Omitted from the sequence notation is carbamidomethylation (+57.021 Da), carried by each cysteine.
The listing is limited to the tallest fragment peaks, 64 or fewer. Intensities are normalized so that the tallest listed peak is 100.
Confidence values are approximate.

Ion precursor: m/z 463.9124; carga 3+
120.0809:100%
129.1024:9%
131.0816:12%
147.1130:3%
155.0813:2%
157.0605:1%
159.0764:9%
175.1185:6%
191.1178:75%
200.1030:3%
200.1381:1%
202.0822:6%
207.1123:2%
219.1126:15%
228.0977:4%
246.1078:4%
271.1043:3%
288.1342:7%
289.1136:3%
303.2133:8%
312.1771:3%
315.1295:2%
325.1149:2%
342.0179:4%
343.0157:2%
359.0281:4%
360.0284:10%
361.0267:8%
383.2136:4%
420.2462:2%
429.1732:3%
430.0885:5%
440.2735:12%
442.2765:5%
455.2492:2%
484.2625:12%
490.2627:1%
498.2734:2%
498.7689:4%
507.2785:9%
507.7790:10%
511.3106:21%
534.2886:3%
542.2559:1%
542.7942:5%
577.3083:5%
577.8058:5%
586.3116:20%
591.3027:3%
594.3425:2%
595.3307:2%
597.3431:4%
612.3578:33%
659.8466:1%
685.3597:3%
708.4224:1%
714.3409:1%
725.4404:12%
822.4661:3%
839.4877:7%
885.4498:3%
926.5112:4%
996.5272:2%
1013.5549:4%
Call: AFSASSNLTAHRK
Probability correct: 0.99
Alternatives: none
Formula: C59H96N20O19
Measured neutral mass: 1388.715 Da
Order not fixed by the main ion series: none
Assignments: Imm-F at 120.08, y1-H2O at 129.10, int SA-CO at 131.08, y1 at 147.11, int SA at 159.08, a2 at 191.12, int SN at 202.08, b2 at 219.11, int SAS-H2O at 228.10, int SAS at 246.11, int SSN-H2O at 271.10, b3-H2O at 288.13, int SSN at 289.11, y2 at 303.21, y7^2 at 420.25, y3 at 440.27, y8-NH3^2 at 455.25, y9-H2O^2 at 498.27, y9-NH3^2 at 498.77, y9^2 at 507.28, y9^2 iso1 at 507.78, y4 at 511.31, y10-NH3^2 at 534.29, y10^2 at 542.79, y11-H2O^2 at 577.31, y11-H2O^2 iso1 at 577.81, y11^2 at 586.31, y5-H2O at 594.34, y5-NH3 at 595.33, y5 at 612.36, y12^2 at 659.85, y6-NH3 at 708.42, y6 at 725.44, y7-NH3 at 822.47, y7 at 839.49, y8 at 926.51, y9-NH3 at 996.53, y9 at 1013.55

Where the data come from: The analysed material came from Homo sapiens. Protease for the digest: trypsin. How were the ions fragmented? By HCD.